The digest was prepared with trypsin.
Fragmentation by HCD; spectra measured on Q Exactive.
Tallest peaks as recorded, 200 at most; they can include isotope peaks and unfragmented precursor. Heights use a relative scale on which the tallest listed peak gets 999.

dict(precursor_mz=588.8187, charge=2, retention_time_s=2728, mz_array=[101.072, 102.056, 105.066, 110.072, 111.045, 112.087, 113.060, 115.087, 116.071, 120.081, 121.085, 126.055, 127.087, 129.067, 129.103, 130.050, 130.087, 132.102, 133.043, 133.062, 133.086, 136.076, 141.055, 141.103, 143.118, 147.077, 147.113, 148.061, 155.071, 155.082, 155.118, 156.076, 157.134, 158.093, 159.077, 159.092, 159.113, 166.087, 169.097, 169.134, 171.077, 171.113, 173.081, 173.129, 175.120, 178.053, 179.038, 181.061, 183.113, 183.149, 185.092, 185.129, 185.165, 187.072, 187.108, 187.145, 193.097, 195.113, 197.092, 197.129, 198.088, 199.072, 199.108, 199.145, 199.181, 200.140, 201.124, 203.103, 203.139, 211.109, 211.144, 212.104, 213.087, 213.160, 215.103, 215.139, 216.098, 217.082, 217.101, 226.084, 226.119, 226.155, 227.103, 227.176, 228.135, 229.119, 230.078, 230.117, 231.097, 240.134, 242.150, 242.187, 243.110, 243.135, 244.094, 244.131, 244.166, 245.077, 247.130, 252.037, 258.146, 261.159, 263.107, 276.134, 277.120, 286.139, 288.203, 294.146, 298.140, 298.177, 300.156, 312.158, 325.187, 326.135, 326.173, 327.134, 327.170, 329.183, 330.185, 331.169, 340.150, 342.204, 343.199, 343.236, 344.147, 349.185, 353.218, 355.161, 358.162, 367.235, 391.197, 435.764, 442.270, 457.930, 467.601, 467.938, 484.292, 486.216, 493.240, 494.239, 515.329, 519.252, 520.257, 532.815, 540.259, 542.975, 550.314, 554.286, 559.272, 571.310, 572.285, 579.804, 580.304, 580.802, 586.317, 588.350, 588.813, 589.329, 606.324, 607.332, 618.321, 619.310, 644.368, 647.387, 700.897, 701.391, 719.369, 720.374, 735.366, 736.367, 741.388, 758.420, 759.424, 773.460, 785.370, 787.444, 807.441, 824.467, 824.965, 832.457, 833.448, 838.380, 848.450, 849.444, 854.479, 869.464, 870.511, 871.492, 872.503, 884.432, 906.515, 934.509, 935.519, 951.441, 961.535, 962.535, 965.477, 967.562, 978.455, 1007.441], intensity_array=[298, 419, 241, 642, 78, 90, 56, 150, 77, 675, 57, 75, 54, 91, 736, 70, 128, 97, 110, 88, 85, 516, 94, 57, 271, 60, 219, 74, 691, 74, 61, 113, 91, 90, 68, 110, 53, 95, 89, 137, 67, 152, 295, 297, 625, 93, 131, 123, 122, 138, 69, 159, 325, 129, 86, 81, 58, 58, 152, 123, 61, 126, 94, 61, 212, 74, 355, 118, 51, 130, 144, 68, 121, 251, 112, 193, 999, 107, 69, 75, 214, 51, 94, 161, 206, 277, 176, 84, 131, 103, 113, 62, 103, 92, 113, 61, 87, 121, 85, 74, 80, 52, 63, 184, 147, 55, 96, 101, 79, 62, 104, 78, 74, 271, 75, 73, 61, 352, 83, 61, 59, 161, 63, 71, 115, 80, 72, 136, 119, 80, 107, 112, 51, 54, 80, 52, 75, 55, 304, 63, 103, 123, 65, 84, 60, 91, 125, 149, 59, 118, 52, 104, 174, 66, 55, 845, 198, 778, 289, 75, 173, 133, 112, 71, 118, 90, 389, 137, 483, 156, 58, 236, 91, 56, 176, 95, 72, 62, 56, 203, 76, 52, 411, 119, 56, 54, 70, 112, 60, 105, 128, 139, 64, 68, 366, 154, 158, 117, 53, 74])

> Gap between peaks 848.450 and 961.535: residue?
They sit 113.085 apart, and that matches leucine or isoleucine (L/I) (residue mass 113.084).

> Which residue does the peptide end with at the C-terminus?
Arginine, symbol R.

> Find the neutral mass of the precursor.
Neutral mass: 1175.623 Da; formula: (m/z − 1.00728) × 2.

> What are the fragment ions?
101.072 [imm(Q)] | 102.056 [imm(E)] | 112.087 [imm(R-NH3)] | 158.093 [y1-NH3] | 175.120 [y1] | 198.088 [b2-H2O] | 199.072 [b2-NH3] | 216.098 [b2] | 217.101 [b2 isotope] | 240.134 [internal LGS-H2O] | 258.146 [internal LGS] | 300.156 [internal ELG] | 312.158 [b3-NH3] | 329.183 [b3] | 330.185 [b3 isotope] | 349.185 [y3] | 442.270 [b4] | 493.240 [y5] | 494.239 [y5 isotope] | 554.286 [b5-NH3] | 571.310 [b5] | 580.304 [p-NH3 2+] | 580.802 [p-NH3 2+ isotope] | 588.813 [p 2+] | 606.324 [y6] | 607.332 [y6 isotope] | 735.366 [y7] | 736.367 [y7 isotope] | 848.450 [y8] | 961.535 [y9] | 962.535 [y9 isotope]

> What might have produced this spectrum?
* SQLLELGSSSR, 0.99

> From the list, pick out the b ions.
b2, b3, b4 and b5.

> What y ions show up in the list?
y1, y3, y5, y6, y7, y8 and y9.

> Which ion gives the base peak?
The ion at m/z 216.098 is b2, corresponding to the first 2 residues (SQ), charge 1+.

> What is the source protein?
Transcriptional repressor NF-X1 (NFX1, Q12986), residues 602 to 612.